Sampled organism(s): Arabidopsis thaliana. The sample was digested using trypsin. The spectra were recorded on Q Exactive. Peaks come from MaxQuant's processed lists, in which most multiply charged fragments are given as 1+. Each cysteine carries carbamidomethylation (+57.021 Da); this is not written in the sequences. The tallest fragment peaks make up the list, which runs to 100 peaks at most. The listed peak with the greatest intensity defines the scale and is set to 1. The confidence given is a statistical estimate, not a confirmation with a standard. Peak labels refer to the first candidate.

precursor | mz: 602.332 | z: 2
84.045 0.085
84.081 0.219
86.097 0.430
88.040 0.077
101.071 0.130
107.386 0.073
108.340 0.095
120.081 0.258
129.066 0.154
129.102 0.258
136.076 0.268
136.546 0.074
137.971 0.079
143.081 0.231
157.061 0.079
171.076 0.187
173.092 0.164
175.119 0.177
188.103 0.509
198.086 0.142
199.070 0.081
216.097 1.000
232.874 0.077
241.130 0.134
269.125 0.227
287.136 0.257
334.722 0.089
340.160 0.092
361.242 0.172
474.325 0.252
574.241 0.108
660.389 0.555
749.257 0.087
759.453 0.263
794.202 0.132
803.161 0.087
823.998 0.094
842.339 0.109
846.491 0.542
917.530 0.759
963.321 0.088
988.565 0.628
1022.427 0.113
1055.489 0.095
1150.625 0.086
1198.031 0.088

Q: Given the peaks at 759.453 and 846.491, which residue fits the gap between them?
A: Difference 87.038, in line with serine (S) (residue mass 87.032).

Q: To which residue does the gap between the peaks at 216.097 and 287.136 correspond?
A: The gap comes to 71.039. The residue that fits is alanine (A), residue mass 71.037.

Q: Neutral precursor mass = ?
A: (m/z − 1.00728) × 2 = 1202.649 Da.

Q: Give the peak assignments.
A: 361.242 y3 +TLK, 474.325 y4 +I, 660.389 y6 +GE, 759.453 y7 +V, 846.491 y8 +S, 917.530 y9 +A, 988.565 y10 +A, 216.097 b2 +NT, 287.136 b3 +A, 129.102 y1-H2O, 198.086 b2-H2O, 199.070 b2-NH3, 269.125 b3-H2O, 340.160 b4-H2O, 188.103 a2, 143.081 internal AA, 173.092 internal TA, 84.045 imm(E-H2O), 84.081 imm(K-NH3), 86.097 imm(L/I)

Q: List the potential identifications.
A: NTAASVGEITLK [99%]